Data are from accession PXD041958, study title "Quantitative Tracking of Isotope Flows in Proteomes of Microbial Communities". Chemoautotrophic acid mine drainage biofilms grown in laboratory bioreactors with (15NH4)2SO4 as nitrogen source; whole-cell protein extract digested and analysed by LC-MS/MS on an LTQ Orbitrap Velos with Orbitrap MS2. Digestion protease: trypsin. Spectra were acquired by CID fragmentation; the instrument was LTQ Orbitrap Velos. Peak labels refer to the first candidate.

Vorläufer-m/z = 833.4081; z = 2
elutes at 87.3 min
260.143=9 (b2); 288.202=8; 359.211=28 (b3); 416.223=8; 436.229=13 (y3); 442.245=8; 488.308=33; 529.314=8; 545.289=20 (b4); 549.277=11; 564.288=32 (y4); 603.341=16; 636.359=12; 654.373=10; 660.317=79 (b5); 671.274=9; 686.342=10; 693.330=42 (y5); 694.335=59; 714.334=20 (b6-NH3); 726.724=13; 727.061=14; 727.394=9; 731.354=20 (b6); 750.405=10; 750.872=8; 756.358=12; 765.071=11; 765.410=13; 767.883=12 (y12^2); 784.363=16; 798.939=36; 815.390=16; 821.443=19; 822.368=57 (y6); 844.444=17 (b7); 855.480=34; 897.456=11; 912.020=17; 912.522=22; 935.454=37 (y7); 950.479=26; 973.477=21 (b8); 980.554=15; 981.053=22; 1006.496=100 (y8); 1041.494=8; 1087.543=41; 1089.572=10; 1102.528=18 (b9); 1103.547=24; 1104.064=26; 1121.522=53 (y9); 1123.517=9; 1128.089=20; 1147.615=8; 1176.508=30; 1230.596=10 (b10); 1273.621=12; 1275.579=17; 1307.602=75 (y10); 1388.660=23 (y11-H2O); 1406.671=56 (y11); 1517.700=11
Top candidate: MKVWDAIEEQFNR, probability 99%
Formula: C74H112N20O22S | Monoisotopic mass: 1664.7981 Da | Precursor error: +2.1 ppm | Share of listed intensity explained: 50% | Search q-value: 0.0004 | Precursor neutral mass: 1664.802 Da